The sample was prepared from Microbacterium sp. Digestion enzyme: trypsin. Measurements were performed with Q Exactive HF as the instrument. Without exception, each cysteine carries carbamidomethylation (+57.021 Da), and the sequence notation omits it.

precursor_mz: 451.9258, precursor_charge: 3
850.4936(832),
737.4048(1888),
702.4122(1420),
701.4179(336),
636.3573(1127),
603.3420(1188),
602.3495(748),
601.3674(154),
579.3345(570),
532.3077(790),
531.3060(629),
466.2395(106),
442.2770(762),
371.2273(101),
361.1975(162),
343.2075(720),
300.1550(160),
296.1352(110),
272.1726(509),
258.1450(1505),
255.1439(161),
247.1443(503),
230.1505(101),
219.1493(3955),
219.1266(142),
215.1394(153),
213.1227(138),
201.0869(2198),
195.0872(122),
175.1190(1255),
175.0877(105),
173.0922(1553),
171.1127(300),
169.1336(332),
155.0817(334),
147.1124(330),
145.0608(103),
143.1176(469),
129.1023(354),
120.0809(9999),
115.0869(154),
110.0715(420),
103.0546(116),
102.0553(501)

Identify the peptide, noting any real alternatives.
  FVSGLLTGHVAPR	confident, 99%

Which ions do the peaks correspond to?
immonium H 110.0715 | immonium F 120.0809 | GL-CO internal 143.1176 | SG internal 145.0608 | GL internal 171.1127 | y1 175.1190 | GH internal 195.0872 | LT internal 215.1394 | a2 219.1493 | b2 247.1443 | y2-NH3 255.1439 | SGL internal 258.1450 | y2 272.1726 | TGH internal 296.1352 | y3 343.2075 | SGLL internal 371.2273 | y4 442.2770 | y5 579.3345 | y6 636.3573 | y7 737.4048 | y8 850.4936

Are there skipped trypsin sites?
Missed sites: 0.

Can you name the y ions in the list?
y1, y2, y3, y4, y5, y6, y7 and y8.

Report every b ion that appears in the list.
b2.

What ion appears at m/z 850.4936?
Peak at m/z 850.4936, assigned y8: the last 8 residues (LTGHVAPR), charge 1+.